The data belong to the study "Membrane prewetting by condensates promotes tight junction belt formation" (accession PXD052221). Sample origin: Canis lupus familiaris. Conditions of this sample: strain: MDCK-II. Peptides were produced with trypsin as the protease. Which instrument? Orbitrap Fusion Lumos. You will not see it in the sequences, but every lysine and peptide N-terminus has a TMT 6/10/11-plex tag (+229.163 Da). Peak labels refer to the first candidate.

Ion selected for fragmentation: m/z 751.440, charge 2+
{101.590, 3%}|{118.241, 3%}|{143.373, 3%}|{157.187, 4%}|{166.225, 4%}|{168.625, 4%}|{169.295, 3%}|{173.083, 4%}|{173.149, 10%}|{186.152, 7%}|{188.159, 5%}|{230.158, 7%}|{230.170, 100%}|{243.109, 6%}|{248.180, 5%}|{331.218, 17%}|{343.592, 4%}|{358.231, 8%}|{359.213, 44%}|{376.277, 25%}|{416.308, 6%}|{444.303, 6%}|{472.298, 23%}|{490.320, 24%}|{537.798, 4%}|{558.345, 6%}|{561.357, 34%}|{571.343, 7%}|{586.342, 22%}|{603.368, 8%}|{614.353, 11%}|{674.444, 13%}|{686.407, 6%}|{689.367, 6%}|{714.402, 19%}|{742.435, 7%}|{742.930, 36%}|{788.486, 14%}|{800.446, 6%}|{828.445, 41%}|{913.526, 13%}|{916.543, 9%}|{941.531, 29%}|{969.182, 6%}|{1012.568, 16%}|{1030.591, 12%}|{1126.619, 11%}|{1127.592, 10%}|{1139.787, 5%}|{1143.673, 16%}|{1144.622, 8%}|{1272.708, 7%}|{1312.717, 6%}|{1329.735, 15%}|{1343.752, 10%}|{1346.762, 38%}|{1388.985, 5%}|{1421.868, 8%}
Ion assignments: intact tag 230.170; internal-NQ 243.109; a1+ 331.218; b1+ 359.213; y1+ 376.277; a2+ 444.303; b2+ 472.298; y2+ 490.320; a3+ 558.345; y3+ 561.357; b3+ 586.342; y4+ 674.444; a4+ 686.407; b4+ 714.402; precursor-H2O++ 742.435; precursor-NH3++ 742.930; y5+ 788.486; a5+ 800.446; b5+ 828.445; y6+ 916.543; b6+ 941.531; b7+ 1012.568; y7+ 1030.591; b8+ 1126.619; y8+ 1143.673
Peptide matches:
1. ELNQNLANK | high
Modifications: only the fixed ones; Backbone bonds with an ion: 8 of 8; Residues whose order the peaks leave open: none